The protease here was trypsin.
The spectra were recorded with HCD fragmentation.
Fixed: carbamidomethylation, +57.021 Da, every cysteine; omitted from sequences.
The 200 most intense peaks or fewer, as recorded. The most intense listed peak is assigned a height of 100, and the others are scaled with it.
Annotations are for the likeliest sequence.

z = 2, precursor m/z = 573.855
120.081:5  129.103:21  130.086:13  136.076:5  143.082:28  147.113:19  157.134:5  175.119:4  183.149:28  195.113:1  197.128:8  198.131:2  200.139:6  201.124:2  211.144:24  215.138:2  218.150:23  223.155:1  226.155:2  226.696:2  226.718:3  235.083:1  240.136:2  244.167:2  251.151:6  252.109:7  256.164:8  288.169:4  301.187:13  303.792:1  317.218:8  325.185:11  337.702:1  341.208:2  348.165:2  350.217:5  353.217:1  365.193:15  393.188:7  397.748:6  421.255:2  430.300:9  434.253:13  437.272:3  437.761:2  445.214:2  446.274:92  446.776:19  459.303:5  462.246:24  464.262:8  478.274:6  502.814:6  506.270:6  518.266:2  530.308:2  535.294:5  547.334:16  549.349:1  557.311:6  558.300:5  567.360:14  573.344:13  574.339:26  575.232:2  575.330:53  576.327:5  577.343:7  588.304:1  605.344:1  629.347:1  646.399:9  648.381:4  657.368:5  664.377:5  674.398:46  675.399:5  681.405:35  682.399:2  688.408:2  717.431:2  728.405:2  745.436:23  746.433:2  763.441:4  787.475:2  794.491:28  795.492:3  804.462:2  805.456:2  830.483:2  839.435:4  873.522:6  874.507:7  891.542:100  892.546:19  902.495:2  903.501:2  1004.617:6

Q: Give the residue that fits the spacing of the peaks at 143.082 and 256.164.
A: Gap 113.082: leucine or isoleucine (L/I), residue mass 113.084.

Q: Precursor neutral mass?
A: It comes to 1145.695 Da, via (m/z − 1.00728) × 2.

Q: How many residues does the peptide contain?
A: Its length is 11 residues.

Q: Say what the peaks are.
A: {"147.113": "y1 +K", "218.150": "y2 +A", "317.218": "y3 +V", "430.300": "y4 +L", "567.360": "y5 +H", "681.405": "y6 +N", "341.208": "y6²⁺", "794.491": "y7 +L", "397.748": "y7²⁺", "891.542": "y8 +P", "446.274": "y8²⁺", "1004.617": "y9 +L", "502.814": "y9²⁺", "143.082": "b2 +AA", "256.164": "b3 +L", "353.217": "b4 +P", "830.483": "b8", "129.103": "y1-H2O", "130.086": "y1-NH3", "200.139": "y2-H2O", "201.124": "y2-NH3", "664.377": "y6-NH3", "874.507": "y8-NH3", "437.761": "y8-NH3²⁺", "183.149": "internal LP-CO", "211.144": "internal LP", "223.155": "internal HL-CO", "251.151": "internal HL", "252.109": "internal NH", "325.185": "internal PLN", "350.217": "internal HLV", "365.193": "internal LNH", "421.255": "internal HLVA", "462.246": "internal PLNH", "464.262": "internal NHLV", "478.274": "internal LNHL", "575.330": "internal PLNHL", "674.398": "internal PLNHLV", "446.776": "y8²⁺ iso1", "675.399": "internal PLNHLV iso1", "795.492": "y7 iso1", "892.546": "y8 iso1"}

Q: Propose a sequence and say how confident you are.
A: AALPLNHLVAK
How sure: near certain, 99%

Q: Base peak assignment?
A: What appears at m/z 891.542 is y8, namely the last 8 residues (PLNHLVAK), charge 1+.

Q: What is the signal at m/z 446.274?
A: The identity of the m/z 446.274 peak is y8²⁺: the last 8 residues (PLNHLVAK), charge 2+.

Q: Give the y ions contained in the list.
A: y1, y2, y3, y4, y5, y6, y7, y8 and y9.

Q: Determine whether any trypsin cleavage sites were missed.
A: The peptide contains none.